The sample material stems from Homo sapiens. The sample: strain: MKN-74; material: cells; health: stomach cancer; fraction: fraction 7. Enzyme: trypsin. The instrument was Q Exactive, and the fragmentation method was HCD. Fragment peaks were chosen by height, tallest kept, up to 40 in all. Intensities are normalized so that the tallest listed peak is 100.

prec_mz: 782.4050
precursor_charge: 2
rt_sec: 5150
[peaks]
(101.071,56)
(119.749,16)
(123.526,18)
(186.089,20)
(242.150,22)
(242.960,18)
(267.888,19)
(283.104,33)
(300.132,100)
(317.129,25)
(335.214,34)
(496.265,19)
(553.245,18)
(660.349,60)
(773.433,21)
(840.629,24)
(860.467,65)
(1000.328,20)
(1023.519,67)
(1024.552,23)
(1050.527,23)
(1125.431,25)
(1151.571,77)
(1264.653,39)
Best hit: NGQIQYSIGGPNPGR(+6)
Probability correct: 0.99
Could also be: none in contention
Theoretical neutral mass: 1562.7897 Da | Error: +3.7 ppm | Intensity explained: 68% | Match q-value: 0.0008 | Source protein: NHL repeat-containing protein 2 (NHLRC2, Q8NBF2) | Taxon: Homo sapiens | Precursor neutral mass: 1562.795 Da
Annotated peaks:
- y3, 335.21
- y7, 660.35
- y8, 773.43
- y9, 860.47
- y10, 1023.52
- y11, 1151.57
- y12, 1264.65
- b3, 300.13
- b3-NH3, 283.10
- QI internal, 242.15
- imm Q, 101.07